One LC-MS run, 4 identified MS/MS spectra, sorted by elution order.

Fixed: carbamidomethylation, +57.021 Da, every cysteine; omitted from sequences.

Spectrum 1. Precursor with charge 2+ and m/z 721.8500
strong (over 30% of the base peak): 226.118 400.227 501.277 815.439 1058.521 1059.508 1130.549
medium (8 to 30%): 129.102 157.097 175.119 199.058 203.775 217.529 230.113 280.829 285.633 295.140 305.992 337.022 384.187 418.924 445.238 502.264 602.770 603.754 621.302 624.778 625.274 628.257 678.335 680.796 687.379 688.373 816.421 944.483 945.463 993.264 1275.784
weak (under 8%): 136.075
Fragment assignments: 175.119 y1+, 400.227 y3+, 501.277 y4+, 687.379 y6+, 815.439 y7+, 944.483 y8+, 1059.508 y9+, 1130.549 y10+, 678.335 y12++, 384.187 b4+, 628.257 b6+, 295.140 b3-H2O+, 157.097 a2+, 226.118 int. PQ
Best hit: SPQAN[+0.9840]EQSVTPQR
Confidence: fairly high
Also possible: SPQANEQ[+0.9840]SVTPQR - very low
These differ only in where the modification sits.
Share of listed intensity explained: 60%

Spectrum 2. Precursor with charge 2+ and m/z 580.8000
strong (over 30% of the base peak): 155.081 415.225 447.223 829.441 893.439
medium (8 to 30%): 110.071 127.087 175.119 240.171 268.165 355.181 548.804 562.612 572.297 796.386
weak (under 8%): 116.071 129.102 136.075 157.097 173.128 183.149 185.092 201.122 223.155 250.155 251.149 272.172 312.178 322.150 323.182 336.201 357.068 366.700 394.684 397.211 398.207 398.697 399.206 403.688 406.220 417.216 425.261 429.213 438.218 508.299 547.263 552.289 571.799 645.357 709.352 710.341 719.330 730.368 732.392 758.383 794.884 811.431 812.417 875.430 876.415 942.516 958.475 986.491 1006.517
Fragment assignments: 175.119 y1+, 312.178 y2+, 425.261 y3+, 572.297 y4+, 709.352 y5+, 355.181 y5++, 796.386 y6+, 398.697 y6++, 893.439 y7+, 447.223 y7++, 1006.517 y8+, 552.289 y9++, 155.081 b2+, 268.165 b3+, 986.491 b9+, 508.299 y4-CH4SO+, 645.357 y5-CH4SO+, 323.182 y5-CH4SO++, 732.392 y6-CH4SO+, 366.700 y6-CH4SO++, 829.441 y7-CH4SO+, 875.430 y7-H2O+, 876.415 y7-NH3+, 415.225 y7-CH4SO++, 438.218 y7-H2O++, 250.155 b3-H2O+, 127.087 a2+, 240.171 a3+, 548.804 parent-CH4SO++, 571.799 parent-H2O++, 157.097 int. PS-CO, 185.092 int. PS, 223.155 int. IH-CO, 251.149 int. IH, 322.150 int. PSH, 719.330 int. PSHM[+15.9949]IH, 110.071 imm(H)
Best hit: GPIPSHM[+15.9949]IHR
Confidence: fairly high
Share of listed intensity explained: 87%

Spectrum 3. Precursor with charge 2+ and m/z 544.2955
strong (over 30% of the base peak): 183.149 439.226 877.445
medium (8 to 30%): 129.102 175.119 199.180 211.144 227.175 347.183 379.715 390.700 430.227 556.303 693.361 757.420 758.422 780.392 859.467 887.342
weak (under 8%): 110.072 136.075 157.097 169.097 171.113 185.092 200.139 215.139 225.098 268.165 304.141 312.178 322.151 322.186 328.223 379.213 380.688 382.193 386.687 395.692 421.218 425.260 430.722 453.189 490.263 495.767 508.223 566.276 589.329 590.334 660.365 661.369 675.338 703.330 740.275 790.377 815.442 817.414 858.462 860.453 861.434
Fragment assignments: 175.119 y1+, 312.178 y2+, 425.260 y3+, 556.303 y4+, 693.361 y5+, 347.183 y5++, 780.392 y6+, 390.700 y6++, 877.445 y7+, 439.226 y7++, 495.767 y8++, 211.144 b2+, 183.149 a2+, 157.097 int. PS-CO, 185.092 int. PS, 225.098 int. SH, 304.141 int. PSH-H2O, 322.151 int. PSH, 382.193 int. HMI, 453.189 int. PSHM, 566.276 int. PSHMI, 703.330 int. PSHMIH, 110.072 imm(H)
Best hit: PIPSHMIHR
Confidence: high
Share of listed intensity explained: 67%

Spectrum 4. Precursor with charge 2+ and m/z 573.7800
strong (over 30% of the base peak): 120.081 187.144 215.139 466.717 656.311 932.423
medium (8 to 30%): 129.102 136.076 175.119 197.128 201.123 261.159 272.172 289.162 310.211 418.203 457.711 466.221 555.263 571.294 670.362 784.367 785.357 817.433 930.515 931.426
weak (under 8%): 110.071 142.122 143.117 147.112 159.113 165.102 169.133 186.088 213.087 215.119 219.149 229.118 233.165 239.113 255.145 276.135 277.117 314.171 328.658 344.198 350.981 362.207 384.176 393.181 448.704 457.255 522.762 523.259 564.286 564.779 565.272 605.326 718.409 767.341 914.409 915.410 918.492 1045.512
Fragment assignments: 175.119 y1+, 289.162 y2+, 418.203 y3+, 555.263 y4+, 656.311 y5+, 328.658 y5++, 785.357 y6+, 393.181 y6++, 932.423 y7+, 466.717 y7++, 1045.512 y8+, 523.259 y8++, 215.139 b2+, 362.207 b3+, 767.341 y6-H2O+, 384.176 y6-H2O++, 914.409 y7-H2O+, 457.711 y7-H2O++, 197.128 b2-H2O+, 344.198 b3-H2O+, 187.144 a2+, 564.779 parent-H2O++, 565.272 parent-NH3++, 233.165 int. LF-CO, 239.113 int. TH, 261.159 int. LF, 277.117 int. FQ[+0.9840], 110.071 imm(H), 120.081 imm(F)
Best hit: TLFQ[+0.9840]THENR
Confidence: high
Share of listed intensity explained: 63%

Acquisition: Organism: Homo sapiens. Peptides were fragmented with HCD.